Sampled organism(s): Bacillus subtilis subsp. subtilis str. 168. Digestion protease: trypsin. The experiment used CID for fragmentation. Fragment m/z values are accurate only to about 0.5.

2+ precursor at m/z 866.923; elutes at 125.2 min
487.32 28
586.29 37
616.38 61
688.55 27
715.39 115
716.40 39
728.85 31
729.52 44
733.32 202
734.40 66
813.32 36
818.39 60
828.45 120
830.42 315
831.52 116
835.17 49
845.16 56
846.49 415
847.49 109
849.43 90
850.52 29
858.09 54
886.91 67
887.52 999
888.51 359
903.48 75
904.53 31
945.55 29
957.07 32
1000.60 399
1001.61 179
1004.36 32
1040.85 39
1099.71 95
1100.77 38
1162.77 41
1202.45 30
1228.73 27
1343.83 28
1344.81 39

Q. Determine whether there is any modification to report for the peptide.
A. No, there is none to report.

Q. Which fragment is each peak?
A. 830.42 (y7), 887.52 (y8), 1000.60 (y9), 1099.71 (y10), 1228.73 (y11), 1343.83 (y12), 728.85 (y13²⁺), 846.49 (b7), 903.48 (b8), 616.38 (b5-H2O), 828.45 (b7-H2O), 818.39 (a7), 715.39 (b6-H2O or y6-H2O), 733.32 (y6 or b6), 858.09 (precursor-H2O²⁺), 831.52 (y7 13C), 847.49 (b7 13C), 888.51 (y8 13C), 904.53 (b8 13C), 1001.61 (y9 13C), 1100.77 (y10 13C)

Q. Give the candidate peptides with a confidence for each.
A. EFLDEVLGPNDDITR [99%]

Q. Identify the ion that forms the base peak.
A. The identity of the m/z 887.52 peak is y8: the last 8 residues (GPNDDITR), charge 1+.

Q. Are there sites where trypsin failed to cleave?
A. There are none.